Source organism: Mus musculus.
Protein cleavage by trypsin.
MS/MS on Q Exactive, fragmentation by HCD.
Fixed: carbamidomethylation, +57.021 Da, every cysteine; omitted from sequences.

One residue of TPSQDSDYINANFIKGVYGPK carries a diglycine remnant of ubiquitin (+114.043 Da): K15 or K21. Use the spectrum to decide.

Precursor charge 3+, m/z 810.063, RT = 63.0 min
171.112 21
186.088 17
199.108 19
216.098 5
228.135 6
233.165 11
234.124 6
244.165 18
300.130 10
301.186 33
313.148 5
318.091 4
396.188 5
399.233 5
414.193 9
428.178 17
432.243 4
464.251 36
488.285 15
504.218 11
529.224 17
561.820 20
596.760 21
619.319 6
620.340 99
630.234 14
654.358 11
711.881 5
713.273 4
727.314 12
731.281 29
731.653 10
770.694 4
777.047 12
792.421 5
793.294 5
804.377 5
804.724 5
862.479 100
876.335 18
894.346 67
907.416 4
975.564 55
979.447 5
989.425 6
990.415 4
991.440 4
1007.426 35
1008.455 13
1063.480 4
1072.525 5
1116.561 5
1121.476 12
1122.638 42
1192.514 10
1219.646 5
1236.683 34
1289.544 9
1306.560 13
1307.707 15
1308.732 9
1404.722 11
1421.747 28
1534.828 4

Modification site K15, peptide TPSQDSDYINANFIK(gg)GVYGPK. The observation of y3 at 301.186, y4 at 464.251 and y6 at 620.340 is consistent with K15 and inconsistent with K21.

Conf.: very strong, 99%
Identified fragments: 244.165 -> y2, 301.186 -> y3, 464.251 -> y4, 620.340 -> y6, 862.479 -> y7, 975.564 -> y8, 488.285 -> y8^2, 1122.638 -> y9, 561.820 -> y9^2, 1236.683 -> y10, 1307.707 -> y11, 654.358 -> y11^2, 1421.747 -> y12, 1534.828 -> y13, 199.108 -> b2, 414.193 -> b4, 529.224 -> b5, 731.281 -> b7, 894.346 -> b8, 1007.426 -> b9, 1121.476 -> b10, 1192.514 -> b11, 1306.560 -> b12, 1219.646 -> y10-17, 1404.722 -> y12-17, 396.188 -> b4-18, 713.273 -> b7-18, 876.335 -> b8-18, 989.425 -> b9-18, 990.415 -> b9-17, 1289.544 -> b12-17, 171.112 -> a2, 804.377 -> prec-17^3, 186.088 -> int(NA), 216.098 -> int(SQ), 228.135 -> int(IN), 300.130 -> int(NAN), 313.148 -> int(PSQ), 318.091 -> int(DSD), 399.233 -> int(K(gg)GV), 428.178 -> int(PSQD), 630.234 -> int(PSQDSD)